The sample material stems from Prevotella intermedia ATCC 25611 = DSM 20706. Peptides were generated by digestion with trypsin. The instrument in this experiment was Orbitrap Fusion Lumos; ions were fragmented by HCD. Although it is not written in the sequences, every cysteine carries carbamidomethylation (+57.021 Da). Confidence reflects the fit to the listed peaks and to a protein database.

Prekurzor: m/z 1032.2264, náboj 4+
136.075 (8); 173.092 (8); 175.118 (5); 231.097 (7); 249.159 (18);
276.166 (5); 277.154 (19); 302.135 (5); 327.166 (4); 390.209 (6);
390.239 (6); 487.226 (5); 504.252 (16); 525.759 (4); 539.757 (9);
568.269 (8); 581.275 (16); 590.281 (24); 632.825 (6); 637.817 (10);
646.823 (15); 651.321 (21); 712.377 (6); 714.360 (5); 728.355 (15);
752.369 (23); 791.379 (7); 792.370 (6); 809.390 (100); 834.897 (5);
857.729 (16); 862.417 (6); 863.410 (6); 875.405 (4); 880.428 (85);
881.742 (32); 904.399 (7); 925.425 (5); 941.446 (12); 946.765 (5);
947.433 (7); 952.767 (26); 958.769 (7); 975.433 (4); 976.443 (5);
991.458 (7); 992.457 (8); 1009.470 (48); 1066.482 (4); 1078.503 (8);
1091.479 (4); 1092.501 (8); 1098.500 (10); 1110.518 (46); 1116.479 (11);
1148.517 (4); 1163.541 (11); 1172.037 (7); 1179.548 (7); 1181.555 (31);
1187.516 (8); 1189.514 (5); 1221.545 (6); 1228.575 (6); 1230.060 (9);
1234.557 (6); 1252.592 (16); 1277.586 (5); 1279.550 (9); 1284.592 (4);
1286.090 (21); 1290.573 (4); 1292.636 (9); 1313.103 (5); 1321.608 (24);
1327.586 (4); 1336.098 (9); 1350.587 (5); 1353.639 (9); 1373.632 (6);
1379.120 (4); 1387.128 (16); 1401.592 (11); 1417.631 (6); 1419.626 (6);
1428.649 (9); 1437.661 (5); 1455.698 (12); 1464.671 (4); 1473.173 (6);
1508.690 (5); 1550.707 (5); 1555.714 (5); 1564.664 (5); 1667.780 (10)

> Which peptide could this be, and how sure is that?
1. IYIANHGGDHTIYPDCRPDFIDAMTAATEAGTFNNTR - high, 99%

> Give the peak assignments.
immonium Y	136.075
internal TA	173.092
y1	175.118
internal TE	231.097
a2	249.159
y2	276.166
b2	277.154
internal ATE	302.135
y3	390.209
b3	390.239
y4-NH3	487.226
y4	504.252
b10²⁺	539.757
b11-H2O²⁺	581.275
b11²⁺	590.281
b12-H2O²⁺	637.817
b12²⁺	646.823
y5	651.321
b6	712.377
b13²⁺	728.355
y6	752.369
y7-H2O	791.379
y7-NH3	792.370
y7	809.390
b22³⁺	857.729
y8-H2O	862.417
y8	880.428
b9	941.446
b25³⁺	958.769
y9-H2O	991.458
b17²⁺	992.457
y9	1009.470
b10	1078.503
y10-H2O	1092.501
b19²⁺	1098.500
y10	1110.518
y11-H2O	1163.541
b20²⁺	1172.037
b11	1179.548
y11	1181.555
y22-NH3²⁺	1221.545
b21²⁺	1228.575
y22²⁺	1230.060
y12	1252.592
b22-NH3²⁺	1277.586
b22²⁺	1286.090
b12	1292.636
b23-NH3²⁺	1313.103
b23²⁺	1321.608
y24-NH3²⁺	1327.586
y24²⁺	1336.098
y13	1353.639
b24²⁺	1387.128
y25²⁺	1417.631
b25-H2O²⁺	1428.649
b25²⁺	1437.661
b13	1455.698
b26²⁺	1473.173
b27²⁺	1508.690
b28-NH3²⁺	1550.707
y15	1555.714
b15	1667.780

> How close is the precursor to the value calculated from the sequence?
Calculation gives m/z 1032.2259, hence an error of +0.5 ppm.

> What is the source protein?
7-cyano-7-deazaguanine synthase (queC, A0A2A6EHM8), residues 117 to 153.

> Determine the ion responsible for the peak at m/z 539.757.
m/z: 539.757 | Ion: b10²⁺ | Description: the first 10 residues (IYIANHGGDH), charge 2+

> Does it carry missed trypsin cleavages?
Count: 0.